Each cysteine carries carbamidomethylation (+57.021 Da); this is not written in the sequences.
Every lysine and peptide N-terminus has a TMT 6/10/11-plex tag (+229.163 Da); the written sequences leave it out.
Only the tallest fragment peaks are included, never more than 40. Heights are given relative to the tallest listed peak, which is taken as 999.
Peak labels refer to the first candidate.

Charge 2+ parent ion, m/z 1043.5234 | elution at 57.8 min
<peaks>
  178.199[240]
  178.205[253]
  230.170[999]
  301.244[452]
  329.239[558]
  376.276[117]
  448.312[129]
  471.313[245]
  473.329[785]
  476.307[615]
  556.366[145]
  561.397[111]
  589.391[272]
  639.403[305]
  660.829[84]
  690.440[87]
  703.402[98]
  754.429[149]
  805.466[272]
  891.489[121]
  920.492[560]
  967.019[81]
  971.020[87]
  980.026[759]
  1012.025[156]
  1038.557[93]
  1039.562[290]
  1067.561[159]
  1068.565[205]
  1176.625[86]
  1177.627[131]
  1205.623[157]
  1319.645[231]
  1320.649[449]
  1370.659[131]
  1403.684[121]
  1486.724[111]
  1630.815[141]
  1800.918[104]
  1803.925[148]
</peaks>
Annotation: y1 376.276 | y2 473.329 | b1 329.239 | b2 476.307 | b3 589.391 | b4 690.440 | b5 805.466 | b6 920.492 | b7 1067.561 | b9 1319.645 | y3-CH4SO 556.366 | y4-CH4SO 703.402 | a1 301.244 | a2 448.312 | a3 561.397 | a7 1039.562 | whole tag 230.170 | b7 isotope 1068.565
Sequence: VFITDDFHDM(ox)M(ox)PK
Probability: 99%
Also possible: -
Mods: oxidation on M10 and oxidation on M11 | Formula: C88[13C]8H146N18[15N]2O27S2 | Precursor error: +0.3 ppm | Explained intensity: 59% | Protein match: Endoplasmin (Hsp90b1, P08113) | Position in protein: 416-428 | Neutral mass: 2085.032 Da | Order taken from the database: H8-D9

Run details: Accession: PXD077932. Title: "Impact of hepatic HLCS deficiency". The sample derives from Mus musculus. The sample: run type: fraction series; material: liver; genotype: Hlcs floxed; time: 24 h fasted; tmt mix: eGFP-injected control and iCre-injected Hlcs liver knockout; fraction: 5. The sample was digested using trypsin. Instrument: Orbitrap Fusion Lumos; fragmentation: HCD.